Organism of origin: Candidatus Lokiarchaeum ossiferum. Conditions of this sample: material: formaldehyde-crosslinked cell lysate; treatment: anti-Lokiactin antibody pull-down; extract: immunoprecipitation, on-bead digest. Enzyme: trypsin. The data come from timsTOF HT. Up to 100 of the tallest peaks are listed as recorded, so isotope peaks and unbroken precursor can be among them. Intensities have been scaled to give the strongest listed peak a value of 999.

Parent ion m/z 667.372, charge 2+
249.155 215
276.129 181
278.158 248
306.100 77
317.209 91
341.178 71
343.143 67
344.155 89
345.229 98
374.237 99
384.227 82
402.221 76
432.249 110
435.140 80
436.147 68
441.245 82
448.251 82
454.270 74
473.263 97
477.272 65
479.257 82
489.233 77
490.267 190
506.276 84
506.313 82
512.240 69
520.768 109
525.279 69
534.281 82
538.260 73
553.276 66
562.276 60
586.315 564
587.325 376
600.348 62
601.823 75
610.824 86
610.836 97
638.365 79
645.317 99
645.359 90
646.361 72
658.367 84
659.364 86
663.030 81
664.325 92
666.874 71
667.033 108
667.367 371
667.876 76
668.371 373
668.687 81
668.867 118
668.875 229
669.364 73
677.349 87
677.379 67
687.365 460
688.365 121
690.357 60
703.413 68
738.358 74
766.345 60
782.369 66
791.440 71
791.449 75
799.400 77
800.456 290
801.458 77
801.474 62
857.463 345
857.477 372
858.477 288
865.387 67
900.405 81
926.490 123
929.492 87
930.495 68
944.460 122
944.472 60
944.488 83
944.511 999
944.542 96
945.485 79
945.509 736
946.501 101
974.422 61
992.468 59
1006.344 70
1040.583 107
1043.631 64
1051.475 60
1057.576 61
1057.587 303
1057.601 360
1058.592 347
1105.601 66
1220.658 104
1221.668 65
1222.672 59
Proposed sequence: no confident match